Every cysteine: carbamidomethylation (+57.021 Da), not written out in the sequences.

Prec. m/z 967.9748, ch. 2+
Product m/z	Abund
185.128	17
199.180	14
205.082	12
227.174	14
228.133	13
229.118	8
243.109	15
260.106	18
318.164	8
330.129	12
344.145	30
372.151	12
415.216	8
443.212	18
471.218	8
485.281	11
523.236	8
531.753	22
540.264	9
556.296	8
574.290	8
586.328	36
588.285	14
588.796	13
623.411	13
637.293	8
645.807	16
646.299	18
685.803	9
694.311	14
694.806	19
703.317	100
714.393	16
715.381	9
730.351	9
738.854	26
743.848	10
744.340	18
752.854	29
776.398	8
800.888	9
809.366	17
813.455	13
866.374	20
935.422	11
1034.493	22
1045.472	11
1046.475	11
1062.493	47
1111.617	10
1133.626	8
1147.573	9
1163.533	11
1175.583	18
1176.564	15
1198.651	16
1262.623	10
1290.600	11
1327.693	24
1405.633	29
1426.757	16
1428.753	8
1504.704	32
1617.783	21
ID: NQEVHSNGPVLDDVLLAD
Assignment confidence: very high, 99%
Mods: none | Formula: C82H131N23O31 | Theoretical neutral mass: 1933.9381 Da | Mass error: -1.6 ppm | Observed mass: 1933.935 Da | Residues whose order the peaks leave open: N1-Q2, S6-N7, P9-V10, A17-D18
What each peak is: 205.082 y2 +AD | 318.164 y3 +L | 1327.693 y13 | 243.109 b2 +NQ | 372.151 b3 +E | 471.218 b4 +V | 809.366 b7 +HSN | 866.374 b8 +G | 1062.493 b10 +PV | 531.753 b10 2+ | 1175.583 b11 +L | 588.285 b11 2+ | 1290.600 b12 +D | 645.807 b12 2+ | 1405.633 b13 +D | 703.317 b13 2+ | 1504.704 b14 +V | 752.854 b14 2+ | 1617.783 b15 +L | 1045.472 b10-NH3 | 523.236 b10-NH3 2+ | 637.293 b12-NH3 2+ | 694.311 b13-H2O 2+ | 694.806 b13-NH3 2+ | 743.848 b14-H2O 2+ | 744.340 b14-NH3 2+ | 800.888 b15-NH3 2+ | 185.128 LA internal | 199.180 LL-CO internal | 227.174 LL internal | 229.118 EV internal | 330.129 DDV internal | 344.145 LDD internal | 443.212 VLDD internal | 540.264 PVLDD internal | 1046.475 b10-NH3 13C

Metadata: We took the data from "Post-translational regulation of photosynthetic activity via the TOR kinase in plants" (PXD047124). The biological material was derived from Nicotiana benthamiana. Sample details: material: leaf; treatment: AZD-8055 (TOR inhibitor); dose: 10 µM. Cleavage enzyme: trypsin. The mass spectrometer used was Q Exactive, with HCD as the fragmentation method.